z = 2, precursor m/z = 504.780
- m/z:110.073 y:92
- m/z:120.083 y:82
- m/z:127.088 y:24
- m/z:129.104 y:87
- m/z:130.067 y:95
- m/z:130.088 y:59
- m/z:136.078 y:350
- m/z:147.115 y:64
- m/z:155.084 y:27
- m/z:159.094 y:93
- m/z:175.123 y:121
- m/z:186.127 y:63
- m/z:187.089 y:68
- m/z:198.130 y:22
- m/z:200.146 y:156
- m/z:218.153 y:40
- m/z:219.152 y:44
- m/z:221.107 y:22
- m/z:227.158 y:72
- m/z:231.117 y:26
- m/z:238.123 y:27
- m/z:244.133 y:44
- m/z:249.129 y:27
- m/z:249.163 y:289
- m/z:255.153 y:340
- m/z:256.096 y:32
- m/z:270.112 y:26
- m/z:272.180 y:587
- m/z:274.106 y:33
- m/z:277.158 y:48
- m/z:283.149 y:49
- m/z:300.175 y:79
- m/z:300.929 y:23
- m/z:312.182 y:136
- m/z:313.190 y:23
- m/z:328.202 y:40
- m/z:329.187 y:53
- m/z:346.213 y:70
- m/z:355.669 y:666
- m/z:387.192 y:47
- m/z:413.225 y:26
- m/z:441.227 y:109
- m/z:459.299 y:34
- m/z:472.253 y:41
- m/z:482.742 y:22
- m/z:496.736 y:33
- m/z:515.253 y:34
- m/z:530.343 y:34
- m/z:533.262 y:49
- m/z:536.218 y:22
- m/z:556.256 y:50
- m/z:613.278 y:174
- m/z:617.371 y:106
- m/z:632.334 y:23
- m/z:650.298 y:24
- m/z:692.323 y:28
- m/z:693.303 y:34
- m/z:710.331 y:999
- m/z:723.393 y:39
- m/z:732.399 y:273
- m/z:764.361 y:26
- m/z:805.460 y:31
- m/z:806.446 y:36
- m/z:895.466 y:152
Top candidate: IYDSAIQAK 0.99
Chemical formula: C45H73N11O15 | Theoretical neutral mass: 1007.5288 Da | Explained intensity: 28% | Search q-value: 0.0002 | Protein match: Aspartate--tRNA ligase (aspS, A0A1D2K775) | Protein positions: 492-500 | Organism: Brochothrix thermosphacta | Neutral mass: 1007.545 Da | Order taken from the database: none
Peak annotations:
mz,ion
129.10,y1-H2O
130.09,y1-NH3
136.08,immonium Y
147.12,y1
218.15,y2
249.16,a2
256.10,internal DSA-H2O
274.11,internal DSA
277.16,b2
313.19,internal AIQ
328.20,y3-H2O
329.19,y3-NH3
346.21,y3
387.19,internal DSAI
459.30,y4
530.34,y5
617.37,y6
732.40,y7
895.47,y8

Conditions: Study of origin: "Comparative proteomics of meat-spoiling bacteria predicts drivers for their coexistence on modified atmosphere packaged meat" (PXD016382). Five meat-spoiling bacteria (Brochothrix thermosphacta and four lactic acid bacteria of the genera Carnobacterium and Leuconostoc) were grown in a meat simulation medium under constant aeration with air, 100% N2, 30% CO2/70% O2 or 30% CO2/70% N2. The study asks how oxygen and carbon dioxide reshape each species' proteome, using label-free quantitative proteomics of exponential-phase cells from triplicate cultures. Conditions of this sample: material: bacterial cells; medium: meat simulation medium; time: exponential growth phase. Protease used: trypsin. The spectra come from Q Exactive HF-X, and fragmentation was by HCD.